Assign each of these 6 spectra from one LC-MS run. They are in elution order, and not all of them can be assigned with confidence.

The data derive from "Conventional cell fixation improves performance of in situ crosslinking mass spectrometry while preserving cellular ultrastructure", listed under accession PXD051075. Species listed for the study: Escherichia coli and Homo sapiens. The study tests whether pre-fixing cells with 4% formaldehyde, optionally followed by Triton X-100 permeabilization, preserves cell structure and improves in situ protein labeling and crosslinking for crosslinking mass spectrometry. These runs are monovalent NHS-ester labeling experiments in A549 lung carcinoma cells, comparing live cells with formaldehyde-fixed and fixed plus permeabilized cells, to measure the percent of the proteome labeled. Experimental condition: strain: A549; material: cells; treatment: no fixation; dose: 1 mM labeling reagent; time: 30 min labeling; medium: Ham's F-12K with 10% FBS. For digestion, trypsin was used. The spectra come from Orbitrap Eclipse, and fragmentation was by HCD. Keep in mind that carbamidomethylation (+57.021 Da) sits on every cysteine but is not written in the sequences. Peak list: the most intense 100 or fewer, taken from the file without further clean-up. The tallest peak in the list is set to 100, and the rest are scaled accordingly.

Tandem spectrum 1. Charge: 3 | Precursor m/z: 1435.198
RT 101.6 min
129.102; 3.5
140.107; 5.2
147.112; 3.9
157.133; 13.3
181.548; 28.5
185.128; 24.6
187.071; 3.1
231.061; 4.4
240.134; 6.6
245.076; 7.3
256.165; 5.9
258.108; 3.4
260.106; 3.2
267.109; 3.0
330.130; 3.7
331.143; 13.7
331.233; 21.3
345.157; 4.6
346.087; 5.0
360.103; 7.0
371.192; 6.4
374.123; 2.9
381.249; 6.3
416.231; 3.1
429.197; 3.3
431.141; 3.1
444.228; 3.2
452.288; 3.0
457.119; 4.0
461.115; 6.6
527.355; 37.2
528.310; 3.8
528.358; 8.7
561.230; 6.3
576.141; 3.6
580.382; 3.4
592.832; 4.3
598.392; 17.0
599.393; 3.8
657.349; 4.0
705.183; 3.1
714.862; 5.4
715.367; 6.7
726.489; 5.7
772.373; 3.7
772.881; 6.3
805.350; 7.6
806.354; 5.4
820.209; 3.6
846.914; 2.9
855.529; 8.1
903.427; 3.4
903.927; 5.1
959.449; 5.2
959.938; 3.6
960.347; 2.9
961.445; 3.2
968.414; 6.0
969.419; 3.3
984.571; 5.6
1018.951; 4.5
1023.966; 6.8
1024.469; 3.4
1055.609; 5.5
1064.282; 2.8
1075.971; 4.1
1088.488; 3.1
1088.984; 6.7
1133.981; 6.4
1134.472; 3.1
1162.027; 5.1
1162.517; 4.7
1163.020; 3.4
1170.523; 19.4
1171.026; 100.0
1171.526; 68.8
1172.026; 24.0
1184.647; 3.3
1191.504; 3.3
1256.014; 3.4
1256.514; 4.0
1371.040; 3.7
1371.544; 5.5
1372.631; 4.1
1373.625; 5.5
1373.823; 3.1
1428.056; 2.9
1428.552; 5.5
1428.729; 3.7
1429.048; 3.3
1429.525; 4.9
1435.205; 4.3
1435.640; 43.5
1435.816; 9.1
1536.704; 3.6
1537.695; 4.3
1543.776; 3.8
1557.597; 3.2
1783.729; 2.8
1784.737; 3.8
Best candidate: LAADEDDDDDDEEDDDEDDDDDDFDDEEAEEKAPVK(+56.03)K picked at isotope +1
Probability correct: 0.90
Other candidates: none found
Calculated monoisotopic mass: 4301.5695 Da
Cleavages seen: 19 of 36
Annotated peaks:
  527.355 y4
  185.128 b2
  331.233 y2
  598.392 y5
  157.133 a2
  528.358 y4 isotope
  855.529 y7
  360.103 DED internal
  715.367 y12 2+ isotope
  461.115 DDDD internal
  371.192 b4
  772.881 y13 2+ isotope
  381.249 PVK(+56.03) internal
  256.165 b3
  726.489 y6
  984.571 y8
  1428.552 y24 2+ isotope
  1055.609 y9
  714.862 y12 2+
  903.927 y15 2+ isotope
  346.087 DDD internal
  592.832 y10 2+
  1075.971 y18 2+
  657.349 y11 2+
  147.112 y1
  599.393 y5 isotope
  528.310 y9 2+
  1428.729 y12
  772.373 y13 2+
  330.130 EEA internal
  129.102 y1-H2O
  903.427 y15 2+
  258.108 AAD internal
  1429.048 y24 2+ 2nd isotope
  1184.647 y10
  431.141 ADED internal
  452.288 APVK(+56.03) internal
  1428.056 y24 2+
  960.347 b9

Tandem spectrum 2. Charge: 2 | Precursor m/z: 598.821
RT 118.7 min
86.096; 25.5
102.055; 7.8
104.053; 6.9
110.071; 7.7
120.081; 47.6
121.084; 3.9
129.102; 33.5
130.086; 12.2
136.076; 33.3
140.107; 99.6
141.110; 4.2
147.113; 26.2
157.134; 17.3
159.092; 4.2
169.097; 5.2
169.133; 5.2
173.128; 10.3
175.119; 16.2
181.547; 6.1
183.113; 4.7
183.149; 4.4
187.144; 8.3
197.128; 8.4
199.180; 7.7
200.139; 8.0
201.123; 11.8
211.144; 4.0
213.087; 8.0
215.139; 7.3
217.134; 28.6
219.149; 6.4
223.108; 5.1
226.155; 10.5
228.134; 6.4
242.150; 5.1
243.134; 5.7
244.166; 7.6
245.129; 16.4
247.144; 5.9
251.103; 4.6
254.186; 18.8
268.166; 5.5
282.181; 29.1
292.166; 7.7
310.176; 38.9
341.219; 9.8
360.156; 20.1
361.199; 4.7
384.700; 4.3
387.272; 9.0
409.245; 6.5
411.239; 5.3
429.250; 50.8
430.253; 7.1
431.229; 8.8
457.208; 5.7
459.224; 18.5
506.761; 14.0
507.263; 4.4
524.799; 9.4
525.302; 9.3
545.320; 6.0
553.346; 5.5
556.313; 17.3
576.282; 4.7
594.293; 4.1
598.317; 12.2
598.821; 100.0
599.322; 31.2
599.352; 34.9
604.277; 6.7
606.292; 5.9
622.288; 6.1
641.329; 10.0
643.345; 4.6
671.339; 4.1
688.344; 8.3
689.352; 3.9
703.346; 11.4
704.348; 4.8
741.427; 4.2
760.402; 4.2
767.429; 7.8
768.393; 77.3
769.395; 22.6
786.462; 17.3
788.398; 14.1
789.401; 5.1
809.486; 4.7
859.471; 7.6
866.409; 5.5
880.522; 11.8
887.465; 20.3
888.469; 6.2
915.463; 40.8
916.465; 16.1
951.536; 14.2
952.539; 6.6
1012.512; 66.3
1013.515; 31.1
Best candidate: K(+56.03)PFPDFVYK
Probability correct: 0.60
Other candidates: (+56.03)-KPFPDFVYK (0.30)
Annotated peaks, assuming the first:
  598.821 prec 2+
  768.393 y6
  1012.512 y8
  429.250 b3
  120.081 imm F
  915.463 y7
  310.176 y2
  129.102 y1-H2O
  136.076 imm Y
  599.322 prec 2+ isotope
  1013.515 y8 isotope
  282.181 b2
  217.134 PF-CO internal
  147.113 y1
  769.395 y6 isotope
  887.465 b7
  360.156 FPD internal
  254.186 a2
  459.224 PDFV internal
  157.134 a1
  556.313 y4
  245.129 PF internal
  916.465 y7 isotope
  788.398 b6
  506.761 y8 2+
  130.086 y1-NH3
  703.346 PFPDFV internal
  641.329 b5
  213.087 PD internal
  292.166 y2-H2O
  859.471 a7
  430.253 b3 isotope
  604.277 PFPDF internal
  409.245 y3
  219.149 FV-CO internal
  888.469 b7 isotope
  622.288 PDFVY internal
  247.144 FV internal
  457.208 PFPD internal
  411.239 b3-H2O
  789.401 b6 isotope
  704.348 PFPDFV internal isotope
  507.263 y8 2+ isotope
  384.700 y6 2+
  760.402 a6
  671.339 y5
  121.084 imm F isotope

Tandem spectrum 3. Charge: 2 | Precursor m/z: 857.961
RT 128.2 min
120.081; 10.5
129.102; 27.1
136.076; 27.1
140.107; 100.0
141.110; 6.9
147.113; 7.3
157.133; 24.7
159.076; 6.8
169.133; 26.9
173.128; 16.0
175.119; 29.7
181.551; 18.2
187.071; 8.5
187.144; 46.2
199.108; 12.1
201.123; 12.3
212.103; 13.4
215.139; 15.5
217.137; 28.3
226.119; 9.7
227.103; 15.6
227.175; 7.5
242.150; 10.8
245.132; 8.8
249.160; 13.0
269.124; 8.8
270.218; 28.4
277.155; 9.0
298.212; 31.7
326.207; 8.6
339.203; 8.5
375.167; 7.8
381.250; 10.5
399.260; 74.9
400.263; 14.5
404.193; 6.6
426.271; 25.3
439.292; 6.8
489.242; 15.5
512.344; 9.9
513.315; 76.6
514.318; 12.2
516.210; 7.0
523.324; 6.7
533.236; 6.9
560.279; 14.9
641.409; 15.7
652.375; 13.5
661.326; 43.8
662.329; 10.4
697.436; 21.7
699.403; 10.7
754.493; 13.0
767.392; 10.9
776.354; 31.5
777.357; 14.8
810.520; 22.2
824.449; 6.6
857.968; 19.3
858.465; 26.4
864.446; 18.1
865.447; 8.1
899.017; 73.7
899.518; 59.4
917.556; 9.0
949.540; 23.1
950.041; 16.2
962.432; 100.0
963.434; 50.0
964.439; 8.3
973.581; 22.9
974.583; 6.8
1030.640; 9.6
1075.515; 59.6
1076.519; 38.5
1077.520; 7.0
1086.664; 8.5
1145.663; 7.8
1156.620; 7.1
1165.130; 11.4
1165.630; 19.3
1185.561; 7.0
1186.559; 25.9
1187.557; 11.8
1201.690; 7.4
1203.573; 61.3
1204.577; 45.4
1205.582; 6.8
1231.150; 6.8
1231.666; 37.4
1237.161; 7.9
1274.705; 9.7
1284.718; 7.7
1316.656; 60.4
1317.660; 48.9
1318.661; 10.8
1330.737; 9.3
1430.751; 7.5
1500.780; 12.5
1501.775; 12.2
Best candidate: TIK(+56.03)LQIWDTAGQER
Probability correct: 0.90
Other candidates: none found
Calculated monoisotopic mass: 1713.9050 Da
Cleavages seen: 10 of 13
Annotated peaks:
  962.432 y8
  399.260 b3
  1203.573 y10
  1316.656 y11
  1075.515 y9
  963.434 y8 isotope
  1317.660 y11 isotope
  187.144 a2
  1204.577 y10 isotope
  661.326 y6
  1076.519 y9 isotope
  776.354 y7
  175.119 y1
  1186.559 y10-NH3
  426.271 K(+56.03)LQ internal
  489.242 y4
  215.139 b2
  560.279 y5
  777.357 y7 isotope
  400.263 b3 isotope
  1500.780 y12
  1501.775 y12 isotope
  1187.557 y10-NH3 isotope
  1318.661 y11 2nd isotope
  381.250 b3-H2O
  662.329 y6 isotope
  512.344 b4
  964.439 y8 2nd isotope
  1185.561 y10-H2O
  1077.520 y9 2nd isotope
  1205.582 y10 2nd isotope

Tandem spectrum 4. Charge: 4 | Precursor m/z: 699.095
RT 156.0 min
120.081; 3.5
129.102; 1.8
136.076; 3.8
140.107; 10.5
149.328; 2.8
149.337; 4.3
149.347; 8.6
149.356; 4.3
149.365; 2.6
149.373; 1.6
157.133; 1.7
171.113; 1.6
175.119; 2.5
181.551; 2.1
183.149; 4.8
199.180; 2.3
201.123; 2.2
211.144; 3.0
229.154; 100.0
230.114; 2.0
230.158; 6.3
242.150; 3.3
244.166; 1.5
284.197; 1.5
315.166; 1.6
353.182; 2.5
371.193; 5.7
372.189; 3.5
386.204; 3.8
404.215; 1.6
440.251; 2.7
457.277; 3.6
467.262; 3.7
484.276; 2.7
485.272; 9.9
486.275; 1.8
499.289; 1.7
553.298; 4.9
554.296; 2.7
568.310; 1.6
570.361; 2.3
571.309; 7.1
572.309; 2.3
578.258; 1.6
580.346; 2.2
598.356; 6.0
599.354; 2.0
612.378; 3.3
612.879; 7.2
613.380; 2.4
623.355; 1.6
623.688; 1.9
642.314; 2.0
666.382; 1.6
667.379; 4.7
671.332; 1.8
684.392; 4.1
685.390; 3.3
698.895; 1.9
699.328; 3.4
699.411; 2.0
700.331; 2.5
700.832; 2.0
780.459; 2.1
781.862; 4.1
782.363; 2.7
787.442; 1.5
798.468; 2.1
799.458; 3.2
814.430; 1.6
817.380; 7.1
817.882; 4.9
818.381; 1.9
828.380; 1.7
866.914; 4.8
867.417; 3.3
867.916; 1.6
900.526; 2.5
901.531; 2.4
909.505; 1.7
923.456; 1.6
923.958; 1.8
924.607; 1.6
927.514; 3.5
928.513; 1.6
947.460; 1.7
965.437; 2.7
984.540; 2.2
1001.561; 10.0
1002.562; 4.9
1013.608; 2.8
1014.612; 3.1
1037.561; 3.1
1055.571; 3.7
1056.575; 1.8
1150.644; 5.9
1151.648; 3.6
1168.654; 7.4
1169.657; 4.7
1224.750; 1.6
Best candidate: TQFNSLQQLVAYYSK(+56.03)HADGLCHR picked at isotope +1
Probability correct: 0.40
Other candidates: none found
Annotated peaks:
  817.380 y13 2+
  817.882 y13 2+ isotope
  866.914 y14 2+
  781.862 y12 2+
  136.076 imm Y
  120.081 imm F
  867.417 y14 2+ isotope
  965.437 y8
  782.363 y12 2+ isotope
  175.119 y1
  642.314 y5
  230.114 b2
  818.381 y13 2+ 2nd isotope
  923.958 y15 2+ isotope
  828.380 y7
  947.460 b8
  578.258 b5
  923.456 y15 2+
  867.916 y14 2+ 2nd isotope

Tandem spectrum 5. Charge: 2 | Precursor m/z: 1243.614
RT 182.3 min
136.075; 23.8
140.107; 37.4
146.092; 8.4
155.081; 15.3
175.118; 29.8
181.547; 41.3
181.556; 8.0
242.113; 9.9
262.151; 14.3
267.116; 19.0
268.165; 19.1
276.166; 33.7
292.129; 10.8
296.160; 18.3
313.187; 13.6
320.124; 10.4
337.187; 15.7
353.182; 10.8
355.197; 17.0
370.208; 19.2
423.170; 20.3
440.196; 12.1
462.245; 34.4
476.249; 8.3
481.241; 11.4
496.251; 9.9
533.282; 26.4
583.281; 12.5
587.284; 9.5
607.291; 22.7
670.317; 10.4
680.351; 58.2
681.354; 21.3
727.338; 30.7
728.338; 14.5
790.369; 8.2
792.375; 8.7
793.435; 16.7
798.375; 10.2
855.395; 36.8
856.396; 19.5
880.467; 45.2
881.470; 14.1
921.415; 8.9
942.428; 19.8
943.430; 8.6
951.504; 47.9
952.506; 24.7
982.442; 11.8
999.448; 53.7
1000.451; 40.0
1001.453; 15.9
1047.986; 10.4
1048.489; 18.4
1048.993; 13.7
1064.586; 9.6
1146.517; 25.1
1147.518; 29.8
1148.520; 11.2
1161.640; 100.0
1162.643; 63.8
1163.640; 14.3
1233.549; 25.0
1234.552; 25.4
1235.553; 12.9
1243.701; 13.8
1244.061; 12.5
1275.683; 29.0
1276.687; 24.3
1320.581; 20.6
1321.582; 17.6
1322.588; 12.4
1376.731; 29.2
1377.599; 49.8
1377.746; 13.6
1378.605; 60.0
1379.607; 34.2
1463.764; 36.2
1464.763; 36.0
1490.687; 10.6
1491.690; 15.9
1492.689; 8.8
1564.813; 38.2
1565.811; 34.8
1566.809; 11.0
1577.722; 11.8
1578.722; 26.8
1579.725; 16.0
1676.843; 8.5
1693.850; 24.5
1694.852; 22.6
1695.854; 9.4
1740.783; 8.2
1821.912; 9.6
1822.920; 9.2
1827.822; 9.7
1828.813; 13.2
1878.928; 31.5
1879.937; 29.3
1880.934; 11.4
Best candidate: MYQK(+56.03)GQETSTNPIASIFAWTR picked at isotope +1
Probability correct: 0.90
Other candidates: none found
Calculated monoisotopic mass: 2484.2107 Da
Cleavages seen: 18 of 20
Annotated peaks:
  1161.640 y10
  1162.643 y10 isotope
  680.351 y5
  951.504 y8
  880.467 y7
  1564.813 y14
  1463.764 y13
  1464.763 y13 isotope
  1565.811 y14 isotope
  462.245 y3
  276.166 y2
  1878.928 y17
  175.118 y1
  1879.937 y17 isotope
  1376.731 y12
  1275.683 y11
  533.282 y4
  952.506 y8 isotope
  1693.850 y15
  1276.687 y11 isotope
  136.075 imm Y
  607.291 b4
  1694.852 y15 isotope
  681.354 y5 isotope
  423.170 b3
  370.208 QK(+56.03)G internal
  267.116 a2
  793.435 y6
  1163.640 y10 2nd isotope
  881.470 y7 isotope
  1377.746 y12 isotope
  313.187 QK(+56.03) internal
  1880.934 y17 2nd isotope
  1566.809 y14 2nd isotope
  292.129 YQ internal
  1821.912 y16
  1064.586 y9
  1695.854 y15 2nd isotope
  1822.920 y16 isotope
  921.415 b7
  792.375 b6
  476.249 YQK(+56.03) internal

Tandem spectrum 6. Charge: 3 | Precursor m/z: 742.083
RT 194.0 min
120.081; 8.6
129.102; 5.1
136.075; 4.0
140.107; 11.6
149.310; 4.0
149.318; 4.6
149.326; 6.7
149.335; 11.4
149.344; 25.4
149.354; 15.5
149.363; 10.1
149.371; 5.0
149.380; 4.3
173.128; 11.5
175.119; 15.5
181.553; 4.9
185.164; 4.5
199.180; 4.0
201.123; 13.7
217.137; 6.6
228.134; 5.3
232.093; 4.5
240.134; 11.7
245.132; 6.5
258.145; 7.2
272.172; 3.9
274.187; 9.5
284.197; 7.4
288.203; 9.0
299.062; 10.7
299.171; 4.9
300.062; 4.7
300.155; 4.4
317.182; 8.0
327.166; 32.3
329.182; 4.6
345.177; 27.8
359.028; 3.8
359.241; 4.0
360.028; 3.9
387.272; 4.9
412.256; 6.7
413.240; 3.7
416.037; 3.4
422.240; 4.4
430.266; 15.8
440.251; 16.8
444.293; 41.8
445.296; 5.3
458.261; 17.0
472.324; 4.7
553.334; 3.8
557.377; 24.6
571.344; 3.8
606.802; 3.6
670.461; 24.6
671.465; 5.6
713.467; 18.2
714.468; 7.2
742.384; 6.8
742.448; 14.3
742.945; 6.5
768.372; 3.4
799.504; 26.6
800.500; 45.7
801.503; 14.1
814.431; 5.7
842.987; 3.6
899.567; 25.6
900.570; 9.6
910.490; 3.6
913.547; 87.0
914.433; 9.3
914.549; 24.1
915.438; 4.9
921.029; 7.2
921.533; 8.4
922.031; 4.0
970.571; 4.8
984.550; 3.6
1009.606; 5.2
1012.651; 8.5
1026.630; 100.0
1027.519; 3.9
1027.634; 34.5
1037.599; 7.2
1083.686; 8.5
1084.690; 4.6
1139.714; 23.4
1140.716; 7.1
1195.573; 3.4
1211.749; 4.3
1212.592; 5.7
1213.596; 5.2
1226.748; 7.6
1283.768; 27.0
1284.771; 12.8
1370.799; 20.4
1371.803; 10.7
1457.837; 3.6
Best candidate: IMLNTPEDVQALVSGK(+56.03)LALR
Probability correct: 0.90
Other candidates: none found
Calculated monoisotopic mass: 2223.2297 Da
Cleavages seen: 12 of 19
Annotated peaks:
  800.500 y7
  899.567 y8
  713.467 y6
  175.119 y1
  801.503 y7 isotope
  900.570 y8 isotope
  914.433 b8
  288.203 y2
  1083.686 y10
  1012.651 y9
  714.468 y6 isotope
  217.137 a2
  245.132 b2
  1212.592 b11
  1213.596 b11 isotope
  915.438 b8 isotope
  472.324 y4
  1084.690 y10 isotope
  1211.749 y11
  359.241 y3
  1195.573 b11-NH3